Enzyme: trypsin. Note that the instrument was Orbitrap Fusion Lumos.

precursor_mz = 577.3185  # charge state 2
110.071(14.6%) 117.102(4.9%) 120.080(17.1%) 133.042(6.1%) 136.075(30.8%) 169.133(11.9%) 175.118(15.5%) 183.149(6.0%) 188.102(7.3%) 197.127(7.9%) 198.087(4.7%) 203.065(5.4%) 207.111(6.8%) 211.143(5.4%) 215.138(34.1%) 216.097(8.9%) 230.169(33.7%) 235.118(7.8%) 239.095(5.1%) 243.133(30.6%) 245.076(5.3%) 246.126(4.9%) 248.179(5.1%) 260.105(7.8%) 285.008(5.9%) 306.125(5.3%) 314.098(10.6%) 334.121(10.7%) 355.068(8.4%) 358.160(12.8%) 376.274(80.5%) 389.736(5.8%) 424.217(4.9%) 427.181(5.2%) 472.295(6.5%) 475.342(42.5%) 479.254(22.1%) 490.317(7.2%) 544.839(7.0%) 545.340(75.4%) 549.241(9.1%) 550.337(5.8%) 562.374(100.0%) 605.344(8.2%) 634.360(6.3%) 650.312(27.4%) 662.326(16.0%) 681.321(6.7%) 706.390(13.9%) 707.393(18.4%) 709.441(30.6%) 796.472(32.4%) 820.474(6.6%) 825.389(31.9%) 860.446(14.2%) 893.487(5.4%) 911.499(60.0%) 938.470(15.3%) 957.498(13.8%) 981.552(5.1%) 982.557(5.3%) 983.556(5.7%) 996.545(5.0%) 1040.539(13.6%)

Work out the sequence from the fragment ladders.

With m/z 577.3185 and charge 2+, the precursor has a neutral mass of 1152.622 Da.

y series, read from the C-terminus, starting from water plus a proton (19.018):
y1 376.274: +357.256 = K(+229.16)
y2 475.342: +99.068 = V
y3 562.374: +87.032 = S
y4 709.441: +147.067 = F
y5 796.472: +87.031 = S
y6 911.499: +115.027 = D
y7 1040.539: +129.040 = E
From the final y ion to the whole peptide (MH+): 113.09 = L/I

b series, read from the N-terminus, beginning at a proton (1.007):
b2 243.133: +242.126 = perhaps E + L/I (order unknown)
b3 358.160: +115.027 = D

This spectrum was matched to IEDSFSVK[TMT6plex], which has a computed mass of 1152.623 Da. These steps cannot tell L from I.

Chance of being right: 0.99
Peak annotations:
imm(F): 120.080
DS internal: 203.065
a2: 215.138
cleaved tag: 230.169
b2: 243.133
ED internal: 245.076
b3: 358.160
y1: 376.274
y5-18^2+: 389.736
b4-18: 427.181
y2: 475.342
y3: 562.374
y4: 709.441
y5: 796.472
y6-18: 893.487
y6: 911.499
y7: 1040.539